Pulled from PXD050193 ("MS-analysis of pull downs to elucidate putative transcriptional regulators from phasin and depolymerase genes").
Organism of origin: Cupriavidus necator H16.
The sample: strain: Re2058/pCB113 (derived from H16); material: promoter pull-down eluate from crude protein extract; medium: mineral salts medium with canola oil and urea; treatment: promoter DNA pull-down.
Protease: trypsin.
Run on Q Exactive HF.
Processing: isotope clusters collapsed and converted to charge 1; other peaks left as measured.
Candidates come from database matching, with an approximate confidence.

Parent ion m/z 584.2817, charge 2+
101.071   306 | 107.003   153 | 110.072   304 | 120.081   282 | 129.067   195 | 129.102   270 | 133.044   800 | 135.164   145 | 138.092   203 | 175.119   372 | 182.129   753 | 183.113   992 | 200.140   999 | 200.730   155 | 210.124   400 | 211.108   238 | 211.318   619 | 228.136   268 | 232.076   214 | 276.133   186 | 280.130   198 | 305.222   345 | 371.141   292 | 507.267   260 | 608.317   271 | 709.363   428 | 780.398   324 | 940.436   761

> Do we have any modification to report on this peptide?
Yes. Modification(s): carbamidomethylation on C3.

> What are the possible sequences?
{"QVC[Carbamidomethyl]ATTFQGR": "99%"}

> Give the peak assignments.
101.071 -> a1 | 120.081 -> immonium F | 133.044 -> immonium C(cam) | 175.119 -> y1 | 200.140 -> a2 | 210.124 -> b2-18 | 211.108 -> b2-17 | 228.136 -> b2 | 232.076 -> int(C[Carbamidomethyl]A) | 276.133 -> int(FQ) | 371.141 -> b3-17 | 507.267 -> y4 | 608.317 -> y5 | 709.363 -> y6 | 780.398 -> y7 | 940.436 -> y8

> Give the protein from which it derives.
Outer membrane protein assembly factor BamB (bamB, Q0K965), residues 255 to 264.

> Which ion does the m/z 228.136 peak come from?
The peak at m/z 228.136 is b2: the first 2 residues (QV), charge 1+.